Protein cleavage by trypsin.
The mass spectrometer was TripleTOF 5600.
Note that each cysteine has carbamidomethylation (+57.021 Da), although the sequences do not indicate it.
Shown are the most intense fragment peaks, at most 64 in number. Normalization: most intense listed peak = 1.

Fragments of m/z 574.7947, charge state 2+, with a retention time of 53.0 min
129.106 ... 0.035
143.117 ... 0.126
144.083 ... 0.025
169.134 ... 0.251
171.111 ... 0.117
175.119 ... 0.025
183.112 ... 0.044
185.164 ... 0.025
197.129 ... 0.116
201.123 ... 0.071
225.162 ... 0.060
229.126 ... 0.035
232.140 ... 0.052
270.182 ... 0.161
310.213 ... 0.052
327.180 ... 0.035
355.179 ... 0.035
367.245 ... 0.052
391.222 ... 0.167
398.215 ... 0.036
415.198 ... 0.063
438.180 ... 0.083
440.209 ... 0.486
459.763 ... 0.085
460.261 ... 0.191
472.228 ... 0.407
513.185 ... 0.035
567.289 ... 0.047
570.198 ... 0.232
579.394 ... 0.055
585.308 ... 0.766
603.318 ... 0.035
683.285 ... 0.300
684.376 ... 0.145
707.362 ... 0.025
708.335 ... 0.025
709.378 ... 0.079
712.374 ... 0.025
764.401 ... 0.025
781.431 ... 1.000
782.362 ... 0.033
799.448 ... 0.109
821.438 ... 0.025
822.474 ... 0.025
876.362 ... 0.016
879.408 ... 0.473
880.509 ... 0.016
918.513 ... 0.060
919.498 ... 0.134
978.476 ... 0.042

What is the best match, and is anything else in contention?
GLVPVLGGGS[Phospho]GR, very strong

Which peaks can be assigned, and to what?
175.12 is y1 | 232.14 is y2 | 513.19 is y5 | 570.20 is y6 | 683.29 is y7 | 782.36 is y8 | 879.41 is y9 | 440.21 is y9++ | 978.48 is y10 | 171.11 is b2 | 270.18 is b3 | 579.39 is b6 | 415.20 is y5-H3PO4 | 472.23 is y6-H3PO4 | 585.31 is y7-H3PO4 | 684.38 is y8-H3PO4 | 781.43 is y9-H3PO4 | 391.22 is y9-H3PO4++ | 880.51 is y10-H3PO4 | 143.12 is a2 | 169.13 is internal-VP-CO | 197.13 is internal-VP | 310.21 is internal-LVP

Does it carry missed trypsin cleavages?
Count: 0.

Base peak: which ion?
Peak m/z 781.431 -> y9-H3PO4: the last 9 residues (PVLGGGSGR), charge 1+ after loss of phosphoric acid.

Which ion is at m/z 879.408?
The ion observed at m/z 879.408 is y9. It represents the last 9 residues (PVLGGGSGR), charge 1+.

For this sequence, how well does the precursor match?
Computed m/z 574.7948, giving -0.2 ppm error.